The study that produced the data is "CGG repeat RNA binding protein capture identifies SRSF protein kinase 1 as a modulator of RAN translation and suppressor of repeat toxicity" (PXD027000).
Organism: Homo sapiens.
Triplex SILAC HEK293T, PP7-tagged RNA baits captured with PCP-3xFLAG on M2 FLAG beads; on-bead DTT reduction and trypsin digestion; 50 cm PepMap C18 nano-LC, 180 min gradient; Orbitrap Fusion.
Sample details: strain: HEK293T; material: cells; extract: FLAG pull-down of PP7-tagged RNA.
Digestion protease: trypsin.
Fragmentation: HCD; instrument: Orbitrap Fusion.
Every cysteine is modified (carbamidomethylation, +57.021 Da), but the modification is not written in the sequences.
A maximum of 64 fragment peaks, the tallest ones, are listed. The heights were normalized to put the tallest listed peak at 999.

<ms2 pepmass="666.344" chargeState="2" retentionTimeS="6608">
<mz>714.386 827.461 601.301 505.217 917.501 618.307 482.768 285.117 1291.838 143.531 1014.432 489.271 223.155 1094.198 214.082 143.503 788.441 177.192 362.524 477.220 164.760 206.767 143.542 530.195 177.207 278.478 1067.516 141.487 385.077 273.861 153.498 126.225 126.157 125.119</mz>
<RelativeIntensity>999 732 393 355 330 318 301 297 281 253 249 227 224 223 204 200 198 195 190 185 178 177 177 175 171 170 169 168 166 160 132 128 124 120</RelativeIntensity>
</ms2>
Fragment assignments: 482.768 y8^2+; 505.217 b4; 601.301 y5; 618.307 b5; 714.386 y6; 827.461 y7
Rank 1: FGYHIIMVEGR[Label:13C(6)15N(4)]
Assignment confidence: 0.75
Other possibilities: none of these [0.25]
Measured neutral mass: 1330.673 Da